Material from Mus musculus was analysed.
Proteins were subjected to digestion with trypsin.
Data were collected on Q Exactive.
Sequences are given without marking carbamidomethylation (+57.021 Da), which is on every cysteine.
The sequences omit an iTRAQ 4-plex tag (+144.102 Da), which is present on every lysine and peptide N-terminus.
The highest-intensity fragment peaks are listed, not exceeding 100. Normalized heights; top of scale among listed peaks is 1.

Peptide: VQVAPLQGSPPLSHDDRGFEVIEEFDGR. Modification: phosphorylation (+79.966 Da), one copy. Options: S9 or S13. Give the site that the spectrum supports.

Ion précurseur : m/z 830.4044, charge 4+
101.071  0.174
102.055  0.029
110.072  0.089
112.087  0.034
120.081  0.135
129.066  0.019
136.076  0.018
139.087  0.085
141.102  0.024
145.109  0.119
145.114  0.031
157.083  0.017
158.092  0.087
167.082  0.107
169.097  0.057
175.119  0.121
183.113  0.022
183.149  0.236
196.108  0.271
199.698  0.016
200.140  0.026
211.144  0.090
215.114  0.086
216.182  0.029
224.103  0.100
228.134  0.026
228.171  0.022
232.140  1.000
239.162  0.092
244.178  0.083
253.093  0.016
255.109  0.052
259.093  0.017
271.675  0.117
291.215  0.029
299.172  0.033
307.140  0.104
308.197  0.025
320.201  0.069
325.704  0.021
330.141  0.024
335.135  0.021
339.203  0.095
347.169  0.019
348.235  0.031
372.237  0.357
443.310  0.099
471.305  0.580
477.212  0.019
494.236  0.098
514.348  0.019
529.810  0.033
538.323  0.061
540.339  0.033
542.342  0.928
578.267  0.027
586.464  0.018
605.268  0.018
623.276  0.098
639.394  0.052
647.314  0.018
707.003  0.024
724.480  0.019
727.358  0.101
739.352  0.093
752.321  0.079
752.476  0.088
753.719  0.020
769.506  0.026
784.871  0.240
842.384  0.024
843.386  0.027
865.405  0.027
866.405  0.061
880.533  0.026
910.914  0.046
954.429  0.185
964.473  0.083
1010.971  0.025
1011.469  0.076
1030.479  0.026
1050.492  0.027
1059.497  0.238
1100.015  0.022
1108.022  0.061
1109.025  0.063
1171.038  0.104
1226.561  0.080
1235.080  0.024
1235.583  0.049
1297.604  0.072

So it is S9: VQVAPLQGS[+79.9663]PPLSHDDRGFEVIEEFDGR. With the modification on S9 there is a fit to y16^2+ at 954.429, y18^2+ at 1059.497 and y19^2+ at 1108.022; with it on S13 there is not.

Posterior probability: 99%
Peaks accounted for:
| m/z | ion |
|---|---|
| 232.140 | y2 |
| 542.342 | b4 |
| 471.305 | b3 |
| 372.237 | b2 |
| 784.871 | y13^2+ |
| 1059.497 | y18^2+ |
| 183.149 | internal PL-CO |
| 954.429 | y16^2+ |
| 101.071 | immonium Q |
| 120.081 | immonium F |
| 175.119 | y1 |
| 145.109 | cleaved tag |
| 1171.038 | y21-H3PO4^2+ |
| 727.358 | y12^2+ |
| 443.310 | a3 |
| 623.276 | y5 |
| 494.236 | y4 |
| 339.203 | internal PLQ |
| 211.144 | internal PL |
| 110.072 | immonium H |
| 752.476 | b6 |
| 158.092 | y1-NH3 |
| 215.114 | y2-NH3 |
| 244.178 | b1 |
| 964.473 | y8 |
| 752.321 | y6 |
| 1297.604 | y11 |
| 1108.022 | y19^2+ |
| 169.097 | internal AP |
| 639.394 | b5 |
| 1235.583 | y22-H3PO4^2+ isotope |
| 910.914 | y15^2+ |
| 112.087 | immonium R-NH3 |
| 299.172 | internal QVA |
| 216.182 | a1 |
| 102.055 | immonium E |
| 1050.492 | y18-H2O^2+ |
| 865.405 | y7 |
| 228.134 | internal QV |
| 200.140 | internal QV-CO |
| 880.533 | b7 |
| 1010.971 | y17^2+ |
| 308.197 | internal PPL |
| 141.102 | internal AP-CO |
| 1235.080 | y22-H3PO4^2+ |
| 330.141 | y3-NH3 |
| 842.384 | y14^2+ |
| 477.212 | y4-NH3 |
| 514.348 | a4 |
| 724.480 | a6 |
| 347.169 | y3 |
| 605.268 | y5-H2O |
| 647.314 | internal PPLSHD |
| 259.093 | internal EE |
| 253.093 | internal HD |